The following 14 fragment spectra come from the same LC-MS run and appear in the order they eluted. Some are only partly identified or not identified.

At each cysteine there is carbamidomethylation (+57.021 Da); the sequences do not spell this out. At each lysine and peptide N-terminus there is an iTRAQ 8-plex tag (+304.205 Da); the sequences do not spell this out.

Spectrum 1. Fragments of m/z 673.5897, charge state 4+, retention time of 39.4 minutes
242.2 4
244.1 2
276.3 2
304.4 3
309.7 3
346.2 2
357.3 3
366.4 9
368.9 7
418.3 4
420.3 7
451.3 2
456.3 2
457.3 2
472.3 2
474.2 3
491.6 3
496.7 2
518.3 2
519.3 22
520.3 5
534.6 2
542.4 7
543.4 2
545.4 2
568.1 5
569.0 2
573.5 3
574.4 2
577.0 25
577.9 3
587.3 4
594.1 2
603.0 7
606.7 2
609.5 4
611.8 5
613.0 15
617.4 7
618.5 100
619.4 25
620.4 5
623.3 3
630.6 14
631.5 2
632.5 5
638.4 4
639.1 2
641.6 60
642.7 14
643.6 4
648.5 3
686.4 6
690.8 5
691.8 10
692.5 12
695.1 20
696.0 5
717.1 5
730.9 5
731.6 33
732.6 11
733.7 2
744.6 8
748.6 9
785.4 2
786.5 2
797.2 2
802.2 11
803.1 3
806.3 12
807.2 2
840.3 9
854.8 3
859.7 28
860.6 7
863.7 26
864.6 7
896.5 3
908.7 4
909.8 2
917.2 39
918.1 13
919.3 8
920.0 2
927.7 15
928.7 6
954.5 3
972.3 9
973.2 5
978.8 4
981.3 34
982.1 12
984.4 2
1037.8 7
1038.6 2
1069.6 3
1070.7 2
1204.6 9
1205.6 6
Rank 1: DVVIQDDDVECTM[Dioxidation]VEKR
Certainty: 85%
Runners-up: another sequence or form, probability 15%
Elemental formula: C97[13C]14H187N29[15N]2O41S2; Mass error: -2.1 ppm
Peak labels: 630.6 -> y7++, 695.1 -> y8++, 744.6 -> y9++, 802.2 -> y10++, 917.2 -> y12++, 981.3 -> y13++, 420.3 -> b1, 519.3 -> b2, 618.5 -> b3, 731.6 -> b4, 366.4 -> b4++, 1204.6 -> b8, 859.7 -> y11++ or b5, 520.3 -> b2 isotope, 619.4 -> b3 isotope, 732.6 -> b4 isotope, 1205.6 -> b8 isotope

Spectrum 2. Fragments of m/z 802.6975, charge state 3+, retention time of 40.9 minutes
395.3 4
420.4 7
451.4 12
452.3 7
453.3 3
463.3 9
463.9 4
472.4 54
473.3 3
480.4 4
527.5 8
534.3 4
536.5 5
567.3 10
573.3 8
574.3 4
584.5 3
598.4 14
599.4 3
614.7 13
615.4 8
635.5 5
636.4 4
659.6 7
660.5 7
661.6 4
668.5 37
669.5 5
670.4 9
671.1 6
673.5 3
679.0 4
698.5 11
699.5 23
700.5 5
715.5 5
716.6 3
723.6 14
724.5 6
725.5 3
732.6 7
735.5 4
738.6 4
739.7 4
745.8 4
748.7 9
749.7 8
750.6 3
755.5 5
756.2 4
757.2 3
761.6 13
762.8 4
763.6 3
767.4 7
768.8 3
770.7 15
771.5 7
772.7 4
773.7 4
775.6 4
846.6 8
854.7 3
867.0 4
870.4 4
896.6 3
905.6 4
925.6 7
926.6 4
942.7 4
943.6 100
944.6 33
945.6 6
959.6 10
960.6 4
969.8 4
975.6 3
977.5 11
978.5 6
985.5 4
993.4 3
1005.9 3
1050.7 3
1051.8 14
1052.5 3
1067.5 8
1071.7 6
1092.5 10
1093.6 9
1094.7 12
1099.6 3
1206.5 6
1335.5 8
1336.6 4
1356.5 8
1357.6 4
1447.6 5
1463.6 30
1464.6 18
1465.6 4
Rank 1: DM[Dioxidation]CSFDNEQPFTM[Oxidation]K
Certainty: 85%
Runners-up: another sequence or form, probability 15%
Elemental formula: C87[13C]14H156N24[15N]2O35S3; Mass error: -3.8 ppm; Protein: Protein kinase C iota type (Prkci, F1M7Y5)
Peak labels: 451.4 -> y1, 598.4 -> y2, 699.5 -> y3, 846.6 -> y4, 943.6 -> y5, 472.4 -> y5++, 1071.7 -> y6, 420.4 -> b1, 977.5 -> b5, 1092.5 -> b6, 1206.5 -> b7, 1335.5 -> b8, 668.5 -> b8++, 1463.6 -> b9, 925.6 -> y5-H2O, 959.6 -> b5-H2O, 723.6 -> b9-H2O++, 599.4 -> y2 isotope, 700.5 -> y3 isotope, 944.6 -> y5 isotope, 960.6 -> b5-H2O isotope, 1336.6 -> b8 isotope, 1464.6 -> b9 isotope

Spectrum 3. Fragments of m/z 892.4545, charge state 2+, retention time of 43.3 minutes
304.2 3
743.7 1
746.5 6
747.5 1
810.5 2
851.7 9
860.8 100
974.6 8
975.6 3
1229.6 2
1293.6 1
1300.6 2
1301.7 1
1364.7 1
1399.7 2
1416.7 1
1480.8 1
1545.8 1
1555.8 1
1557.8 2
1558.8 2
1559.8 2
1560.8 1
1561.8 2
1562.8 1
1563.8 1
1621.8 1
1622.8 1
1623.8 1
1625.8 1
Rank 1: VAGM[Dioxidation]DVELTVEER
Certainty: 40%
Runners-up: another sequence or form, probability 60%
Peak labels: 304.2 -> y2, 746.5 -> y6, 974.6 -> y8, 810.5 -> b5, 747.5 -> y6 isotope, 975.6 -> y8 isotope

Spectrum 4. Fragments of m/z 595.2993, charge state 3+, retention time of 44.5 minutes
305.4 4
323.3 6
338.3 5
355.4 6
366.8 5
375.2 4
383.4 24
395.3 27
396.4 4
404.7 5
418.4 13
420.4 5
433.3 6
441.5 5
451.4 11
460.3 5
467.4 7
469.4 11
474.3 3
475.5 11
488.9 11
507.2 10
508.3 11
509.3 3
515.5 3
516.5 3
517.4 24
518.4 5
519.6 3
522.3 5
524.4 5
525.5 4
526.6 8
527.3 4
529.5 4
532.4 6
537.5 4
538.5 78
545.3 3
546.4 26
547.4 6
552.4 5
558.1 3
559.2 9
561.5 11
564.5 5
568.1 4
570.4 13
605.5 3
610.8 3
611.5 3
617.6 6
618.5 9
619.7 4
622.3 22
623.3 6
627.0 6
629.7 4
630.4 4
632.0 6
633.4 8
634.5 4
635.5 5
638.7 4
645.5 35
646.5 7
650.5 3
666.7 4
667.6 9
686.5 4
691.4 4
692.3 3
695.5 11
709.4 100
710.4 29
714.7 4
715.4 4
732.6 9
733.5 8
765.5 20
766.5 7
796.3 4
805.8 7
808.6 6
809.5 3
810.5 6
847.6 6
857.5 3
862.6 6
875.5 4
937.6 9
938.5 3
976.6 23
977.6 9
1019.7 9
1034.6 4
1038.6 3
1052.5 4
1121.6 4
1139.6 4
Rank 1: LVTDENVSDNW[Dioxidation]R
Certainty: 85%
Runners-up: another sequence or form, probability 15%
Elemental formula: C68[13C]7H118N21[15N]O28; Mass error: +3.9 ppm; Protein: Low molecular weight phosphotyrosine protein phosphatase (Acp1, P41498)
Peak labels: 507.2 -> y3, 622.3 -> y4, 709.4 -> y5, 526.6 -> y8++, 418.4 -> b1, 517.4 -> b2, 618.5 -> b3, 862.6 -> b5, 976.6 -> b6, 488.9 -> b6++, 538.5 -> b7++, 375.2 -> y2-H2O, 518.4 -> b2 isotope, 619.7 -> b3 isotope, 623.3 -> y4 isotope, 710.4 -> y5 isotope, 977.6 -> b6 isotope

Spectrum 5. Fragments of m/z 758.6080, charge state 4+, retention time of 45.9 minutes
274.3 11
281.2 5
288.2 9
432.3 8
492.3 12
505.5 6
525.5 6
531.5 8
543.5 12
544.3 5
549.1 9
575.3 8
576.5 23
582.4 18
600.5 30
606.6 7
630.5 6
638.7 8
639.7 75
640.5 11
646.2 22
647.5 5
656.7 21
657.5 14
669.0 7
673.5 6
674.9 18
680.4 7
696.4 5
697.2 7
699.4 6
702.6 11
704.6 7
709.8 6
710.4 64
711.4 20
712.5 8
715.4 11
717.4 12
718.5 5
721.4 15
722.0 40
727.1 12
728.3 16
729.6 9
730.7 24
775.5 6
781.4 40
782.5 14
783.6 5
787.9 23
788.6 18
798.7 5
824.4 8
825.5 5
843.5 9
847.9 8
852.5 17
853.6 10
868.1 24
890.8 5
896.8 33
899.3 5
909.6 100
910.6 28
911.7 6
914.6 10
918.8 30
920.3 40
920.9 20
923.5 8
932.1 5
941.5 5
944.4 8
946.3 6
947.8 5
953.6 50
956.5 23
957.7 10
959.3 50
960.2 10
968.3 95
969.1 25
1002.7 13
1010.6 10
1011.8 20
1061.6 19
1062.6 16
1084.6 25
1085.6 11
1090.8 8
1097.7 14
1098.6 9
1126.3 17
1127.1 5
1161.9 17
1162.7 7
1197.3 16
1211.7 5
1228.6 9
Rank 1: DISDDHVILM[Oxidation]DCTVSTGAAAMM[Dioxidation]AVR
Certainty: 55%
Runners-up: DISDDHVILM[Oxidation]DCTVSTGAAAM[Dioxidation]MAVR, probability 30%
Too few site-determining ions to place the modification firmly.
Protein: Uridine-cytidine kinase (Uckl1, A0A8I6GA89)
Peak labels, assuming the first: 274.3 -> y2, 639.7 -> y5, 710.4 -> y6, 781.4 -> y7, 852.5 -> y8, 909.6 -> y9, 1010.6 -> y10, 1097.7 -> y11, 729.6 -> y14++, 600.5 -> b8++, 730.7 -> b10++, 787.9 -> b11++, 868.1 -> b12++, 918.8 -> b13++, 968.3 -> b14++, 1011.8 -> b15++, 1090.8 -> b17++, 1126.3 -> b18++, 1161.9 -> b19++, 1197.3 -> b20++, 717.4 -> b4-H2O, 959.3 -> b14-H2O++, 1002.7 -> b15-H2O++, 505.5 -> a2, 640.5 -> y5 isotope, 711.4 -> y6 isotope, 718.5 -> b4-H2O isotope, 782.5 -> y7 isotope, 853.6 -> y8 isotope, 910.6 -> y9 isotope, 1098.6 -> y11 isotope

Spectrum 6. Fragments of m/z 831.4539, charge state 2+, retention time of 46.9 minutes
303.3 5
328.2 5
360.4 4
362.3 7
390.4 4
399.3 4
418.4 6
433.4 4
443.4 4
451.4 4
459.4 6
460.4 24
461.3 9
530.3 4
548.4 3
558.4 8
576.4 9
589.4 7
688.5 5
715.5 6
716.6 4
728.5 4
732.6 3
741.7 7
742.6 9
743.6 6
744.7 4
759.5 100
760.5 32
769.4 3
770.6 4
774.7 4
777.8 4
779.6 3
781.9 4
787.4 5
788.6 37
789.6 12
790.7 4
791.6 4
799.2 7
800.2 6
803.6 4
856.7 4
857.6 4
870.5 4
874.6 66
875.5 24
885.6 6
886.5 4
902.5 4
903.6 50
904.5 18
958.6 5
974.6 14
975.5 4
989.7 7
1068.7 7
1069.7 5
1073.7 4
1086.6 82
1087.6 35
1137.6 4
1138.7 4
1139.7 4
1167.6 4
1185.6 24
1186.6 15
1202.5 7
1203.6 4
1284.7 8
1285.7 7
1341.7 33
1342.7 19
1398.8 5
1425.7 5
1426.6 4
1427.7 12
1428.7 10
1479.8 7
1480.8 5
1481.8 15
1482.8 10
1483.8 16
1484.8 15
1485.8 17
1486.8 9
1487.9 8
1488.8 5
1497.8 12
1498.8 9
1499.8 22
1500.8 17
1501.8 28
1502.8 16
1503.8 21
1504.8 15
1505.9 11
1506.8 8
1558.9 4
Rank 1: none found

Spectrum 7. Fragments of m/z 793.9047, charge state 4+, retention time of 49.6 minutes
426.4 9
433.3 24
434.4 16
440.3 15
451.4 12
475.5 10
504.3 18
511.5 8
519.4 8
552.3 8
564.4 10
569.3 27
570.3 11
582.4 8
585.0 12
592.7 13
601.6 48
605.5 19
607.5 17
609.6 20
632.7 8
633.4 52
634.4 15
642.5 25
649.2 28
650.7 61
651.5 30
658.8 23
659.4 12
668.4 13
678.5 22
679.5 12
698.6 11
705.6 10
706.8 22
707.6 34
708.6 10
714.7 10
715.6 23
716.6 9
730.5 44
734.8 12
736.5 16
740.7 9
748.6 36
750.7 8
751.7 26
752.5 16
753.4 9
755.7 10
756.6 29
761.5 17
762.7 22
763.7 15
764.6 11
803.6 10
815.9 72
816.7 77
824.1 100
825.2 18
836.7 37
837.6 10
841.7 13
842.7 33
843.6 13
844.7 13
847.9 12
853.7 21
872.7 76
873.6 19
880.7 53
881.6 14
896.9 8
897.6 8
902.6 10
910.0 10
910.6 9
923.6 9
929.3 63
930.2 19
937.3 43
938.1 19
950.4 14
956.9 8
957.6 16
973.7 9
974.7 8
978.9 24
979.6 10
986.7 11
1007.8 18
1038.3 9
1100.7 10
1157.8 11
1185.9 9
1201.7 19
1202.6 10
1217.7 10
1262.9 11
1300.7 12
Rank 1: QAEPLNDEVLLAM[Dioxidation]EDM[Oxidation]GLDKER
Certainty: 85%
Runners-up: another sequence or form, probability 15%
Elemental formula: C119[13C]14H222N34[15N]2O48S2; Mass error: +0.2 ppm; Protein: Serine/threonine-protein kinase SIK3 (Sik3, M0RD40)
Peak labels: 736.5 -> y3, 824.1 -> y11++, 880.7 -> y12++, 937.3 -> y13++, 986.7 -> y14++, 433.3 -> b1, 504.3 -> b2, 633.4 -> b3, 730.5 -> b4, 957.6 -> b6, 1201.7 -> b8, 1300.7 -> b9, 605.5 -> a3, 634.4 -> b3 isotope, 1202.6 -> b8 isotope

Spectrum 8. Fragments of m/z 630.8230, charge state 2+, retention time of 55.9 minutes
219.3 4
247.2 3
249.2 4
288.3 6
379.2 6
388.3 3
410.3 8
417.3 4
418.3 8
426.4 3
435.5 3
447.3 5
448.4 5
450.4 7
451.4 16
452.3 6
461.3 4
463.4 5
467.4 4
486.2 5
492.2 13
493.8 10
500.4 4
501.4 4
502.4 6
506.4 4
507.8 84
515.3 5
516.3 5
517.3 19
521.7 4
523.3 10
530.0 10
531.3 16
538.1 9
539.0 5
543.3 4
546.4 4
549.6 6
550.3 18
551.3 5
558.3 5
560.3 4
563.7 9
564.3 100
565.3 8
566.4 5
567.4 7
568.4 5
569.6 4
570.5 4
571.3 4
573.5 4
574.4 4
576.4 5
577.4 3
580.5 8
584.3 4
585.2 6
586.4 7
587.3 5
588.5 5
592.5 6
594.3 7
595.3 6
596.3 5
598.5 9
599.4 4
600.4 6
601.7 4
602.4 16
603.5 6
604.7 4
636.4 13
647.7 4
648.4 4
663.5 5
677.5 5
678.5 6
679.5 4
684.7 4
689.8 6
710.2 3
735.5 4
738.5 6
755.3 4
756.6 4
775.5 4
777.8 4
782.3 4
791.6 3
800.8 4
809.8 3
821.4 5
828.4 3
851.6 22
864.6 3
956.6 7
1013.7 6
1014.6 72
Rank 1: W[Dioxidation]LSQYID
Certainty: 40%
Runners-up: another sequence or form, probability 60%
Peak labels: 247.2 -> y2, 410.3 -> y3, 538.1 -> y4, 738.5 -> y6, 523.3 -> b1, 636.4 -> b2, 851.6 -> b4, 1014.6 -> b5

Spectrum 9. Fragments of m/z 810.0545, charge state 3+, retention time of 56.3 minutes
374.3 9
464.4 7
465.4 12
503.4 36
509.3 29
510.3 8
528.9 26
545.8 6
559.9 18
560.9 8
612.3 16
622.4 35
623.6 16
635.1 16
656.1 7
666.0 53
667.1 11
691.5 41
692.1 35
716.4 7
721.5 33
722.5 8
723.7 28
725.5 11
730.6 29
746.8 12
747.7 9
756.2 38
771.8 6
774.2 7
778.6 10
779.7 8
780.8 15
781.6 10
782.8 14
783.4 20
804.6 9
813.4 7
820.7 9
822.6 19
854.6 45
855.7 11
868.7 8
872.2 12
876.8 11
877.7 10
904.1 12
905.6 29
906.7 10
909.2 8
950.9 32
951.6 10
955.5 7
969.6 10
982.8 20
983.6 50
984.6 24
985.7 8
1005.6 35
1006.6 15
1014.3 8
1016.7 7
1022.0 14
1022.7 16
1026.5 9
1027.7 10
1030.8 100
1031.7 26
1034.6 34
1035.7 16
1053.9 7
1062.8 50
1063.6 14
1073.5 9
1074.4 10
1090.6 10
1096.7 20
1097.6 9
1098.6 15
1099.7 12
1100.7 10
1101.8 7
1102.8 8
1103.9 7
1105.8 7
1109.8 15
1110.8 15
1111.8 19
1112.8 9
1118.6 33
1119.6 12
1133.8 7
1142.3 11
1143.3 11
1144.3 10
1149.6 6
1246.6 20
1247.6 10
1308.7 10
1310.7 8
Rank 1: CFIEEIPDETM[Oxidation]VIGNYR, carrying a sodium ion in place of a proton (+21.982 Da) at an undetermined site
Certainty: 40%
Runners-up: another sequence or form, probability 60%
Peak labels: 509.3 -> y4, 622.4 -> y5, 721.5 -> y6, 868.7 -> y7, 969.6 -> y8, 1098.6 -> y9, 1310.7 -> y11, 656.1 -> y11++, 909.2 -> y15++, 982.8 -> y16++, 465.4 -> b1, 612.3 -> b2, 725.5 -> b3, 1005.6 -> b5, 503.4 -> b5++, 1118.6 -> b6, 666.0 -> b8++, 730.6 -> b9++, 854.6 -> b11++, 904.1 -> b12++, 1090.6 -> a6, 510.3 -> y4 isotope, 722.5 -> y6 isotope, 1006.6 -> b5 isotope, 1099.7 -> y9 isotope, 1119.6 -> b6 isotope

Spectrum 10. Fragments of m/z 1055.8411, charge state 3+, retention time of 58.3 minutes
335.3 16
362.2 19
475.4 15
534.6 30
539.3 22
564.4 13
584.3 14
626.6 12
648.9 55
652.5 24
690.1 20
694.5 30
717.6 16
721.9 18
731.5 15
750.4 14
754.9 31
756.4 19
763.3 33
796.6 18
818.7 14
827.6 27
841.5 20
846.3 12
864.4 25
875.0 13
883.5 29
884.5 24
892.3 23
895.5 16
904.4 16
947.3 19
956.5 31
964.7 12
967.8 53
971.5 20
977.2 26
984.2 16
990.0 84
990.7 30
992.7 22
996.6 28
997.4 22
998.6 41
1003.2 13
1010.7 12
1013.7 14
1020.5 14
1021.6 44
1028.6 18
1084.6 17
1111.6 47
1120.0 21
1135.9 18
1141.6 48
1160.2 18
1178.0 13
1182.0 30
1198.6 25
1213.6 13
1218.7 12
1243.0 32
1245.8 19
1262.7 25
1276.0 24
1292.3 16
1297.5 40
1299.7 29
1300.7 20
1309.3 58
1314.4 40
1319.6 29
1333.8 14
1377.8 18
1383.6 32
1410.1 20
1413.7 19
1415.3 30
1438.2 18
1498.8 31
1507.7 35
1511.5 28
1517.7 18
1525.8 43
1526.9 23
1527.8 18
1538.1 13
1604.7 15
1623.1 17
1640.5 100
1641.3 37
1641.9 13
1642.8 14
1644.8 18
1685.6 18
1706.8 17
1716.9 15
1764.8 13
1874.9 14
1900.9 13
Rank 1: GAFNFDQETVINPETGEQIQSW[Dioxidation]YR
Certainty: 85%
Runners-up: another sequence or form, probability 15%
Elemental formula: C133[13C]7H205N36[15N]O47; Mass error: +0.7 ppm
Peak labels: 1141.6 -> y8, 1198.6 -> y9, 1299.7 -> y10, 1525.8 -> y12, 763.3 -> y12++, 977.2 -> y16++, 362.2 -> b1, 694.5 -> b4, 841.5 -> b5, 956.5 -> b6, 1084.6 -> b7, 1213.6 -> b8, 1413.7 -> b10, 539.3 -> y3-NH3, 1300.7 -> y10 isotope

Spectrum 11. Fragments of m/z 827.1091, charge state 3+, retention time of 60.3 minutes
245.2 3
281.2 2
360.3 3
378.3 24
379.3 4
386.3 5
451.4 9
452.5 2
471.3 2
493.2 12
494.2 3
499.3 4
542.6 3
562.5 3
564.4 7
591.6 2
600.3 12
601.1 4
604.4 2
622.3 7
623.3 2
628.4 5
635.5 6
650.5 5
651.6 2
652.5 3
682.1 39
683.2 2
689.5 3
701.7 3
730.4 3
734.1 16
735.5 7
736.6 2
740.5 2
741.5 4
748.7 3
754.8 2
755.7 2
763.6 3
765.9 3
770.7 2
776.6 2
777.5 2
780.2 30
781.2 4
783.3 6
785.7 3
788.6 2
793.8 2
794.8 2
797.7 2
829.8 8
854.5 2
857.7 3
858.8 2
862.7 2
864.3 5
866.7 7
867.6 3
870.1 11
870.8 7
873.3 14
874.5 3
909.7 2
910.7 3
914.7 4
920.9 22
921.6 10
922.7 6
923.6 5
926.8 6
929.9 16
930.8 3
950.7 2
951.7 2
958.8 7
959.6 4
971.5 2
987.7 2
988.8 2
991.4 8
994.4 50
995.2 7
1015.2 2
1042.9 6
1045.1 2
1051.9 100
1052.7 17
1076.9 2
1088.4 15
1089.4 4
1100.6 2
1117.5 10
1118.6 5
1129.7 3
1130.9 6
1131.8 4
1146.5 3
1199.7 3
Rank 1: SFIKDYPVVSIEDPFD
Certainty: 99%
Elemental formula: C102[13C]14H175N23[15N]2O34; Mass error: -3.6 ppm
Peak labels: 378.3 -> y3, 493.2 -> y4, 622.3 -> y5, 735.5 -> y6, 1117.5 -> y10, 914.7 -> y13++, 652.5 -> b3, 1199.7 -> b5, 600.3 -> b5++, 682.1 -> b6++, 780.2 -> b8++, 829.8 -> b9++, 873.3 -> b10++, 929.9 -> b11++, 994.4 -> b12++, 1051.9 -> b13++, 360.3 -> y3-H2O, 920.9 -> b11-H2O++, 379.3 -> y3 isotope, 494.2 -> y4 isotope, 623.3 -> y5 isotope, 736.6 -> y6 isotope, 1118.6 -> y10 isotope

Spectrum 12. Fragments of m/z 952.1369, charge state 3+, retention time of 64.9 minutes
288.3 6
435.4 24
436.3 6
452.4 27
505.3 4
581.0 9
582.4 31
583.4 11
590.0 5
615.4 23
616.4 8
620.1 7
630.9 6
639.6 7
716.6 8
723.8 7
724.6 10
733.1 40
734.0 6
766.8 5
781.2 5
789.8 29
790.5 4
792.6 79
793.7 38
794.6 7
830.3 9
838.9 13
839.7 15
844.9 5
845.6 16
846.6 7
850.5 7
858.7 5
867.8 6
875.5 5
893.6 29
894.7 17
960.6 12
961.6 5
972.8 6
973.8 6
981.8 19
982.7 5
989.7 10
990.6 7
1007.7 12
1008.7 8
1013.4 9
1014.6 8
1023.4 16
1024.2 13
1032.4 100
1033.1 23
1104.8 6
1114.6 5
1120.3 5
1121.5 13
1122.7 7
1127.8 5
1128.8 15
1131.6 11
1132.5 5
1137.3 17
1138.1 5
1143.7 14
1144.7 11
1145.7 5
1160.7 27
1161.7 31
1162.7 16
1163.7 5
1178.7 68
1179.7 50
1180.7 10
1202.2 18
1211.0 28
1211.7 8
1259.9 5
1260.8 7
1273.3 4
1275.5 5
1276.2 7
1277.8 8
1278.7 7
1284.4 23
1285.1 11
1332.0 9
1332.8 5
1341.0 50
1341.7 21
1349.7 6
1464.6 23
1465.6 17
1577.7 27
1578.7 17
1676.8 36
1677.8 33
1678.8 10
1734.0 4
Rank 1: FYTEDGNW[Dioxidation]DLVGNNTPIFFIR
Certainty: 85%
Runners-up: another sequence or form, probability 15%
Elemental formula: C125[13C]7H188N31[15N]O39; Mass error: -1.0 ppm
Peak labels: 288.3 -> y2, 435.4 -> y3, 582.4 -> y4, 792.6 -> y6, 893.6 -> y7, 1007.7 -> y8, 1121.5 -> y9, 1178.7 -> y10, 590.0 -> y10++, 1277.8 -> y11, 639.6 -> y11++, 1202.2 -> y20++, 452.4 -> b1, 615.4 -> b2, 716.6 -> b3, 845.6 -> b4, 960.6 -> b5, 1131.6 -> b7, 1349.7 -> b8, 1464.6 -> b9, 733.1 -> b9++, 1577.7 -> b10, 789.8 -> b10++, 1676.8 -> b11, 838.9 -> b11++, 1734.0 -> b12, 981.8 -> b14++, 1032.4 -> b15++, 1137.3 -> b17++, 1211.0 -> b18++, 1284.4 -> b19++, 1341.0 -> b20++, 875.5 -> y7-H2O, 1160.7 -> y10-H2O, 1161.7 -> y10-NH3, 581.0 -> y10-H2O++, 1260.8 -> y11-NH3, 1114.6 -> b7-NH3, 1332.0 -> b20-H2O++, 436.3 -> y3 isotope, 583.4 -> y4 isotope, 616.4 -> b2 isotope, 793.7 -> y6 isotope, 846.6 -> b4 isotope, 894.7 -> y7 isotope, 961.6 -> b5 isotope, 1008.7 -> y8 isotope, 1122.7 -> y9 isotope, 1132.5 -> b7 isotope, 1162.7 -> y10-NH3 isotope, 1179.7 -> y10 isotope, 1278.7 -> y11 isotope, 1465.6 -> b9 isotope, 1578.7 -> b10 isotope, 1677.8 -> b11 isotope

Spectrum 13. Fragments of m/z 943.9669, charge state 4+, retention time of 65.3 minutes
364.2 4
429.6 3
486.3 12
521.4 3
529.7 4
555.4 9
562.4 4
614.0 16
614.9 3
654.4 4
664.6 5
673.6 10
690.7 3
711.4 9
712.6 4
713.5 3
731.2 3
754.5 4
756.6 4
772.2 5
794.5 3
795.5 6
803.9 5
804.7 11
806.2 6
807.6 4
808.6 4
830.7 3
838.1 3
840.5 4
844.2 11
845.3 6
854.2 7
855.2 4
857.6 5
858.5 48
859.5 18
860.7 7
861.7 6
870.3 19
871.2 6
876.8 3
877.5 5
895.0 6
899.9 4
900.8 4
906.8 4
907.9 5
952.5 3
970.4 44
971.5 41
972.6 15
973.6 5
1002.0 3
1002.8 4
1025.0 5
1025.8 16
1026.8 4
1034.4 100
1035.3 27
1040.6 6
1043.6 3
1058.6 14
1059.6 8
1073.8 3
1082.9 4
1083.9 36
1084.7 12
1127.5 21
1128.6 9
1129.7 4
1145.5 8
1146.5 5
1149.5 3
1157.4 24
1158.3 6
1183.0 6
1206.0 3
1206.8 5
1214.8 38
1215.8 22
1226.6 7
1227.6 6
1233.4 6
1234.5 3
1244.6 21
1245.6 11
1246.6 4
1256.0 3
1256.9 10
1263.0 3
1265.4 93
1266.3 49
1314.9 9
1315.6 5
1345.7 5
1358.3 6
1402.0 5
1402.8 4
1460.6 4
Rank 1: SM[Oxidation]DGFLSSVTDM[Dioxidation]VQSIQVELEAEADKMR
Certainty: 35%
Runners-up: another sequence or form, probability 65%
Peak labels: 1157.4 -> y17++, 1214.8 -> y18++, 1265.4 -> y19++, 844.2 -> y19+++, 1314.9 -> y20++, 1358.3 -> y21++, 654.4 -> b3, 711.4 -> b4, 858.5 -> b5, 486.3 -> b6++, 1058.6 -> b7, 1145.5 -> b8, 1244.6 -> b9, 1345.7 -> b10, 673.6 -> b10++, 840.5 -> b5-H2O, 1127.5 -> b8-H2O, 1226.6 -> b9-H2O, 1025.8 -> b16++ or y15++, 712.6 -> b4 isotope, 859.5 -> b5 isotope, 1059.6 -> b7 isotope, 1128.6 -> b8-H2O isotope, 1146.5 -> b8 isotope, 1227.6 -> b9-H2O isotope, 1245.6 -> b9 isotope

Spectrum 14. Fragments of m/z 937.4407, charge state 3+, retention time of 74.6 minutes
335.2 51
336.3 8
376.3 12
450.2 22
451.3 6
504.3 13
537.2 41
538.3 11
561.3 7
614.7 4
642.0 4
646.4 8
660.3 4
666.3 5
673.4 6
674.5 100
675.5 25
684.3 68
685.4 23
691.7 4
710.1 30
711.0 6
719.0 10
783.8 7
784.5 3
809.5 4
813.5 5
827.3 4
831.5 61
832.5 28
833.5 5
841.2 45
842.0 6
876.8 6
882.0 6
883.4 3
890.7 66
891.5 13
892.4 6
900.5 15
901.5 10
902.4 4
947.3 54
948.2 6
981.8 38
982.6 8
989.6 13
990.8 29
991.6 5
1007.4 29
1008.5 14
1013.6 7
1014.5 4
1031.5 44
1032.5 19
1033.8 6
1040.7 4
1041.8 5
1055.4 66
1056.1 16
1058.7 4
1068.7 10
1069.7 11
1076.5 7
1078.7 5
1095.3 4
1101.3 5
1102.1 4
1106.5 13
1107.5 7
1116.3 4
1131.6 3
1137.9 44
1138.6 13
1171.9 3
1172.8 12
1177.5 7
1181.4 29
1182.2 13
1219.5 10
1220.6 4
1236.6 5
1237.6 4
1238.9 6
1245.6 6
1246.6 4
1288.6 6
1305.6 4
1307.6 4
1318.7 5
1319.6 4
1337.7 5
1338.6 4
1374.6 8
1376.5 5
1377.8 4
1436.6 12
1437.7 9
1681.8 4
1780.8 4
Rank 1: AQGLPW[Dioxidation]SCTVEDVLSFFSDCR
Certainty: 85%
Runners-up: another sequence or form, probability 15%
Elemental formula: C115[13C]7H184N31[15N]O40S2; Mass error: +0.3 ppm; Protein: G-rich sequence factor 1 (Grsf1, A0A8I6G4I5)
Peak labels: 335.2 -> y2, 450.2 -> y3, 537.2 -> y4, 684.3 -> y5, 831.5 -> y6, 1031.5 -> y8, 1245.6 -> y10, 1374.6 -> y11, 376.3 -> b1, 504.3 -> b2, 561.3 -> b3, 674.5 -> b4, 989.6 -> b6, 1236.6 -> b8, 1337.7 -> b9, 1436.6 -> b10, 719.0 -> b10++, 841.2 -> b12++, 890.7 -> b13++, 947.3 -> b14++, 990.8 -> b15++, 1137.9 -> b17++, 1181.4 -> b18++, 1318.7 -> b20++, 666.3 -> y5-H2O, 813.5 -> y6-H2O, 900.5 -> y7-H2O, 1013.6 -> y8-H2O, 710.1 -> b10-H2O++, 981.8 -> b15-H2O++, 1055.4 -> b16-H2O++, 646.4 -> a4, 451.3 -> y3 isotope, 538.3 -> y4 isotope, 675.5 -> b4 isotope, 685.4 -> y5 isotope, 832.5 -> y6 isotope, 901.5 -> y7-H2O isotope, 1032.5 -> y8 isotope, 1237.6 -> b8 isotope, 1246.6 -> y10 isotope, 1338.6 -> b9 isotope, 1437.7 -> b10 isotope

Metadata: The sample derives from Rattus rattus. Sample conditions: material: INS-1E insulinoma cells; strain: INS-1E. Proteins were cut into peptides with trypsin. Spectra were recorded on LTQ Orbitrap Velos using CID fragmentation. Low-resolution MS/MS; allow 0.5 m/z on fragment masses.